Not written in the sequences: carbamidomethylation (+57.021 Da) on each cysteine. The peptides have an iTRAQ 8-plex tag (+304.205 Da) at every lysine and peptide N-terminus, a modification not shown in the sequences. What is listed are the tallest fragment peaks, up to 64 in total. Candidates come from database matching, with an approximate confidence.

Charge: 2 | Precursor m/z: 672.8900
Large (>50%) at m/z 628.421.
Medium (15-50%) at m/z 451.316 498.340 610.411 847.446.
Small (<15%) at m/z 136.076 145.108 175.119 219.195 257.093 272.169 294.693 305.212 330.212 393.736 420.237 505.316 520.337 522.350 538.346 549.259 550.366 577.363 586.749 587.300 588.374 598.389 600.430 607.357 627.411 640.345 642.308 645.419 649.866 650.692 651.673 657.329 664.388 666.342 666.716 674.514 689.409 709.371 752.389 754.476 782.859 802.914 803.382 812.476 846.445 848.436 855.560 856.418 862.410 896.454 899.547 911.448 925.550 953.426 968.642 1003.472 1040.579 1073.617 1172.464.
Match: DIQADILPR
Est. probability: 0.95
Other contenders: none found
Chemical formula: C52[13C]7H101N16[15N]O18
Monoisotopic mass: 1343.7716 Da
Error: -4.5 ppm
Cleavages seen: 5 of 8
From protein: AP complex subunit sigma (PTTT1_LOCUS13760, A0A8J9X337)
Location: 52-60
Observed mass: 1343.765 Da
Residues whose order the peaks leave open: Q3-D5
Peak identities: y1 (175.12), y2 (272.17), y4 (498.34), y7 (812.48), y8 (925.55), b1 (420.24), b5 (847.45), b7 (1073.62), precursor-NH3²⁺ (664.39), cleaved tag (305.21)

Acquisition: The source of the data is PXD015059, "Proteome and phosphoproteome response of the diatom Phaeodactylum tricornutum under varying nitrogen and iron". The biological source of the sample is Phaeodactylum tricornutum. Sample conditions: material: cells. The proteins had been digested by trypsin. The data come from LTQ Orbitrap Velos.